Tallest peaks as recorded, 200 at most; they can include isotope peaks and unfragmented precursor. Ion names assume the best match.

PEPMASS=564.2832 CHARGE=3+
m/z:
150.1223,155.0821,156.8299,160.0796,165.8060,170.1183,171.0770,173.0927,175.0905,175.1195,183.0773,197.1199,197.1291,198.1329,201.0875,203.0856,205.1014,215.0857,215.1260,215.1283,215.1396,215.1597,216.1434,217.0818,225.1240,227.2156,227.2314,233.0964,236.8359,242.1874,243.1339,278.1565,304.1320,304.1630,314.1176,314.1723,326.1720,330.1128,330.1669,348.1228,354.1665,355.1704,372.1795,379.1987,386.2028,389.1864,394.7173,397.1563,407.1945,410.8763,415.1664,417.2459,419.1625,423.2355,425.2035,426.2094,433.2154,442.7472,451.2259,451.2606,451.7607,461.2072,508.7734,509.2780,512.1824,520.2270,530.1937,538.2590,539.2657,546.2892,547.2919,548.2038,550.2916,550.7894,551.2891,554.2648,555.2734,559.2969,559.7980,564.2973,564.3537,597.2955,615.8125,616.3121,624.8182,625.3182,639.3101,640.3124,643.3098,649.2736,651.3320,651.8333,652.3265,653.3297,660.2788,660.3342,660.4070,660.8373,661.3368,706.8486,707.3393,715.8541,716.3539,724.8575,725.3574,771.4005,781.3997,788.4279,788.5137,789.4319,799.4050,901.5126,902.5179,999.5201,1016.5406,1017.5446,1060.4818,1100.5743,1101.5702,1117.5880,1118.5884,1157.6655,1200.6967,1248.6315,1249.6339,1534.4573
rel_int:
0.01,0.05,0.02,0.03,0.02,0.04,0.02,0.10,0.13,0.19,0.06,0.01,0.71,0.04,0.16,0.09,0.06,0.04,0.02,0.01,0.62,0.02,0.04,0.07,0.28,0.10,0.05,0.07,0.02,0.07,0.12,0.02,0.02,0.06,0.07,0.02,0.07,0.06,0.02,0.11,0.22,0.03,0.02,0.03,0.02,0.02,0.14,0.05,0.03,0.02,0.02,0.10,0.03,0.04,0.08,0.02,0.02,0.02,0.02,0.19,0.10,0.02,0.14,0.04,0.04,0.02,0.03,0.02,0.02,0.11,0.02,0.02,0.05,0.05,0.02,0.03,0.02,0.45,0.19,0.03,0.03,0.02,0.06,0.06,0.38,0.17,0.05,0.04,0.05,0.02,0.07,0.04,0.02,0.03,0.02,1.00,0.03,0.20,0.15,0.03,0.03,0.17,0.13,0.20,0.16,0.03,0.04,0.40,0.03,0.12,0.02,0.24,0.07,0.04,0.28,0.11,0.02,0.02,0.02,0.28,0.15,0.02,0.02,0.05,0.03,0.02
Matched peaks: y1 (175.1195), y2 (304.1630), y3 (417.2459), y4 (546.2892), y5 (660.3342), y6 (788.4279), y6(2+) (394.7173), y7 (901.5126), y7(2+) (451.2606), y8 (1016.5406), y8(2+) (508.7734), y9 (1117.5880), y9(2+) (559.2969), y10 (1248.6315), y10(2+) (624.8182), y12(2+) (724.8575), y13(2+) (781.3997), b2 (243.1339), b3 (372.1795), y5-NH3 (643.3098), y6-NH3 (771.4005), y6-NH3(2+) (386.2028), y7-NH3(2+) (442.7472), y8-NH3 (999.5201), y9-H2O(2+) (550.2916), y9-NH3(2+) (550.7894), y10-H2O(2+) (615.8125), y11-H2O(2+) (651.3320), y12-H2O(2+) (715.8541), b2-H2O (225.1240), b3-H2O (354.1665), b4-H2O (425.2035), a2 (215.1396), EA-CO internal (173.0927), AM-CO internal (175.0905), EA-H2O internal (183.0773), EA internal (201.0875), AM internal (203.0856), MT-CO internal (205.1014), MT-H2O internal (215.0857), TD internal (217.0818), MT internal (233.0964), LK internal (242.1874), AMT internal (304.1320), LEA internal (314.1723), MTD-H2O internal (330.1128), TDL internal (330.1669), MTD internal (348.1228), AMTD internal (419.1625), MTDL internal (461.2072), a2 iso1 (216.1434), b3-H2O iso1 (355.1704), b4-H2O iso1 (426.2094), y7(2+) iso1 (451.7607), y8(2+) iso1 (509.2780), y4 iso1 (547.2919), y9-NH3(2+) iso1 (551.2891), y9(2+) iso1 (559.7980), y10-H2O(2+) iso1 (616.3121), y10(2+) iso1 (625.3182), y11-H2O(2+) iso1 (651.8333), y5 iso1 (661.3368), y12-H2O(2+) iso1 (716.3539), y12(2+) iso1 (725.3574), y6 iso1 (789.4319), y7 iso1 (902.5179), y8 iso1 (1017.5446), y9 iso1 (1118.5884), y10 iso1 (1249.6339)
Putative IDs:
1. ELEAMTDLKNELER, probability 99%
Elemental formula: C70H119N19O27S | Calculated monoisotopic mass: 1689.8244 Da | Precursor mass error: +2.0 ppm | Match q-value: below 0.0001 | Protein match: Myosin-9a isoform X1 (myh9a, A0A8M2BD16) | Location: 1488-1501 | Precursor neutral mass: 1689.828 Da | Residues the ladder does not order: none

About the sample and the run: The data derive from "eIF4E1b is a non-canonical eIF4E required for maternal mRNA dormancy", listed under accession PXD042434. The biological source of the sample is Danio rerio. Cleavage enzyme: trypsin. Note that fragmentation was by HCD.